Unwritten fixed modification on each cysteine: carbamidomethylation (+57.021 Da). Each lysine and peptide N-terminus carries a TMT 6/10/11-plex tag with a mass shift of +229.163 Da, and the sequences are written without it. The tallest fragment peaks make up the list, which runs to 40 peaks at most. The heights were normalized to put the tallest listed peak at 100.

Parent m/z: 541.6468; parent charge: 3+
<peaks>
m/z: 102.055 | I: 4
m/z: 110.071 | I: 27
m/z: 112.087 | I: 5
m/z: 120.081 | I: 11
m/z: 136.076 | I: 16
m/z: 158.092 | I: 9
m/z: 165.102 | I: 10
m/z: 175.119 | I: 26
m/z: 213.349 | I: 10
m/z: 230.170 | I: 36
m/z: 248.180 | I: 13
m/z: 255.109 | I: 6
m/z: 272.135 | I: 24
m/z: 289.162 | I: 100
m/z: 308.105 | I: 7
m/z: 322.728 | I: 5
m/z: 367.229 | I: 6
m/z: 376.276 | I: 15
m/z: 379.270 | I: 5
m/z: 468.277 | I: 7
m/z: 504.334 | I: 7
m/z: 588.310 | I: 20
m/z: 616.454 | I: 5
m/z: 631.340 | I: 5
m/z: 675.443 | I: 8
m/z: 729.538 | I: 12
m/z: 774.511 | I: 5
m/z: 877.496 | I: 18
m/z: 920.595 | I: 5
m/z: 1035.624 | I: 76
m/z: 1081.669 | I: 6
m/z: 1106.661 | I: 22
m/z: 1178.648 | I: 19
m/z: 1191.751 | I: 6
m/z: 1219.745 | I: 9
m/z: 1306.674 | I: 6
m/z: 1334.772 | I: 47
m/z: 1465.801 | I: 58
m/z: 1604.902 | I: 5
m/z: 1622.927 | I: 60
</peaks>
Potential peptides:
- GKIYDALDNR 99%
Chemical formula: C66[13C]8H121N17[15N]2O21
Monoisotopic mass: 1621.9194 Da
Precursor error: -0.5 ppm
Cleavages seen: 8 of 9
Protein match: Cell division cycle protein 16 homolog (CDC16, Q13042)
Measured neutral mass: 1621.919 Da
Order not shown by the fragments: G1-K2
Identified fragments: 175.119 (y1 +R), 289.162 (y2 +N), 588.310 (y5 +ALD), 322.728 (b2++ +GK), 379.270 (b3++ +I), 920.595 (b4 +Y), 1035.624 (b5 +D), 1106.661 (b6 +A), 1219.745 (b7 +L), 1334.772 (b8 +D), 158.092 (y1-NH3), 272.135 (y2-NH3), 616.454 (a2), 729.538 (a3), 1191.751 (a7), 1622.927 (prec), 112.087 (imm R-NH3), 136.076 (imm Y), 230.170 (tag ion)

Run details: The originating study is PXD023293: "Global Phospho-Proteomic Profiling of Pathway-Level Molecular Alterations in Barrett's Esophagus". Organism(s): Homo sapiens. Sample details: material: esophageal biopsy; multiplexed: Barrett's esophagus, paired adjacent normal and non-Barrett's control biopsies. Cleaved with trypsin. Acquisition was done on Q Exactive HF-X. Fragment m/z values are singly charged equivalents where a charge could be assigned, and as recorded otherwise.